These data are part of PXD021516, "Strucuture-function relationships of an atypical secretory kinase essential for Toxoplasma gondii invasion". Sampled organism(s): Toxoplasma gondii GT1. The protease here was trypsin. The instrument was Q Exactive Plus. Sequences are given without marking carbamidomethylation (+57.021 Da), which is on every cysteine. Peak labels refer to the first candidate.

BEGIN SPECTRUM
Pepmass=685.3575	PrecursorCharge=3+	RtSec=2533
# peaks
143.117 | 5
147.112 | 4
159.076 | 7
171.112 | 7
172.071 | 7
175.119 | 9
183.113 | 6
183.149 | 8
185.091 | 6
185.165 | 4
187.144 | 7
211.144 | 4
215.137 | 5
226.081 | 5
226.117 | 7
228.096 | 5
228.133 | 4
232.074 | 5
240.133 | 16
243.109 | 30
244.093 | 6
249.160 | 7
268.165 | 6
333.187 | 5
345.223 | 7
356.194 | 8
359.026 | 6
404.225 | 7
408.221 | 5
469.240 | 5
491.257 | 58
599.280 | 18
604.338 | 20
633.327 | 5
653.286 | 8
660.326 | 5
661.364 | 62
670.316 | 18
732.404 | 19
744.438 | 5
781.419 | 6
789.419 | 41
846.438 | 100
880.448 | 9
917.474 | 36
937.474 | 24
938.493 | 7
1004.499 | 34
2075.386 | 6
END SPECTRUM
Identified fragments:
mz,ion
175.119,y1+ +R
333.187,y3+ +AS
404.225,y4+ +A
491.257,y5+ +S
604.338,y6+ +I
661.364,y7+ +G
732.404,y8+ +A
789.419,y9+ +G
846.438,y10+ +G
917.474,y11+ +A
1004.499,y12+ +S
172.071,b2+ +NG
243.109,b3+ +A
356.194,b4+ +L
599.280,b6+ +NE
670.316,b7+ +A
880.448,b9+ +PL
937.474,b10+ +G
226.081,b3-NH3+
653.286,b7-NH3+
143.117,LG-CO internal
159.076,SA internal
171.112,LG internal
183.149,PL-CO internal
211.144,PL internal
228.133,LN internal
244.093,NE internal
268.165,PLG internal
Top candidate: NGALNEAPLGLSAGGAGISAASR
Probability: 99%
Calculated monoisotopic mass: 2053.0552 Da; Error: -2.2 ppm; Share of listed intensity explained: 81%; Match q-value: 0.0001; Protein's organism: Toxoplasma gondii; Precursor neutral mass: 2053.051 Da; Order not fixed by the main ion series: N1-G2, N5-E6, P8-L9, A21-S22